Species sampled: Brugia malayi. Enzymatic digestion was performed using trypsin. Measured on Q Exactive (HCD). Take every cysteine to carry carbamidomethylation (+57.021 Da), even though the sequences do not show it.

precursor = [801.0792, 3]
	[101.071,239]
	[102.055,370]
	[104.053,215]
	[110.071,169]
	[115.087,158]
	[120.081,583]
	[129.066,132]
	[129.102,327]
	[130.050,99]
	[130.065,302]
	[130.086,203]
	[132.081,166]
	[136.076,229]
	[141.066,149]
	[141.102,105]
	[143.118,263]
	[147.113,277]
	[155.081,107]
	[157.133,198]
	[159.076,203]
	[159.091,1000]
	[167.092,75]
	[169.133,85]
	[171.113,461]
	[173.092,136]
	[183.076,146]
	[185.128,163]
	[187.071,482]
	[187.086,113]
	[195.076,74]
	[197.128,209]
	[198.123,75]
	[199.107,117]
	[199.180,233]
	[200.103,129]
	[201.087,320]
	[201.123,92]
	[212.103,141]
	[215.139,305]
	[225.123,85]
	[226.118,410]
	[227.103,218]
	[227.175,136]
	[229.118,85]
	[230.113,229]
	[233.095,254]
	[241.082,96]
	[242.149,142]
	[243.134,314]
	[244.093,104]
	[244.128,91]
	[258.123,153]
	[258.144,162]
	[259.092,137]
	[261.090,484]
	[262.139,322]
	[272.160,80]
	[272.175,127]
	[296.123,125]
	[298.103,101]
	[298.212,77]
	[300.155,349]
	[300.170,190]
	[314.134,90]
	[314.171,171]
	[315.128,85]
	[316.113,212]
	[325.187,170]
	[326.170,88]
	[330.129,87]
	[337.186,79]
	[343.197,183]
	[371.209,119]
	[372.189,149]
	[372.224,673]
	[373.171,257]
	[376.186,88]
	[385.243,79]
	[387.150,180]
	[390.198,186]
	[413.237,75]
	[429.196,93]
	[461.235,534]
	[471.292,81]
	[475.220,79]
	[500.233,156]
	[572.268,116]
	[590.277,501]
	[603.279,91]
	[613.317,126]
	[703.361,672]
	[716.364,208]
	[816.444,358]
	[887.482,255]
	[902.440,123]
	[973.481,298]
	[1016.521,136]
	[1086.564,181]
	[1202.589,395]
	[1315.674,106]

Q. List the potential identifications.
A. MELTQLWAILGEEAIIEAQDK
ID confidence: 99%

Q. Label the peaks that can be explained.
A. imm Q = 101.071 | imm E = 102.055 | imm M = 104.053 | y1-H2O = 129.102 | y1-NH3 = 130.086 | y1 = 147.113 | imm W = 159.091 | a2 = 233.095 | y2-H2O = 244.128 | b2 = 261.090 | y2 = 262.139 | internal-GEE-H2O = 298.103 | internal-AIL = 298.212 | internal-EAI = 314.171 | internal-AQD = 315.128 | internal-GEE = 316.113 | internal-LTQ-H2O = 325.187 | internal-EEA = 330.129 | internal-LTQ = 343.197 | internal-LWA = 371.209 | y3-H2O = 372.189 | y3-NH3 = 373.171 | internal-GEEA = 387.150 | y3 = 390.198 | internal-LGEE = 429.196 | y4 = 461.235 | b4 = 475.220 | y5-H2O = 572.268 | y5 = 590.277 | b5 = 603.279 | y6 = 703.361 | b6 = 716.364 | y7 = 816.444 | y8 = 887.482 | b7 = 902.440 | b8 = 973.481 | y9 = 1016.521 | b9 = 1086.564 | y11 = 1202.589 | y12 = 1315.674
Probably mixed in: VAEIFDLPESALLWLQTVPQK, 3+, precursor 799.77. Ions: b2 = 171.113 | b3 = 300.155 | y3 = 372.224 | b4 = 413.237 | y4 = 471.292